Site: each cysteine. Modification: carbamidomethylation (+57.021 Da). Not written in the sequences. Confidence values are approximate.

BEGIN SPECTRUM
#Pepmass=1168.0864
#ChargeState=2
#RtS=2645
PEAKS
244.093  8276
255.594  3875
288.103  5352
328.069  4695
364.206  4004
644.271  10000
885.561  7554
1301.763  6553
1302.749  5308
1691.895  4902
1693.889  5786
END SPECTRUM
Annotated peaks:
b5: 644.271
int. NE: 244.093
y7: 885.561
y11: 1301.763
b2: 288.103
y14: 1691.895
Best hit: (ac)-MNENLENFSTIDLLNELKR
Match probability: 60%
Runners-up: none

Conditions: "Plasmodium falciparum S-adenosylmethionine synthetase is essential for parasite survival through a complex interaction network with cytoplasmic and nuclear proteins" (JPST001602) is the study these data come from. Recorded for this sample: organism: Plasmodium falciparum; strain: NF54; extract: streptavidin pull-down of biotinylated proteins; method: nanoLC-MS/MS Orbitrap Exploris 480 DDA positive mode. Proteolysis: trypsin. Fragmented using HCD.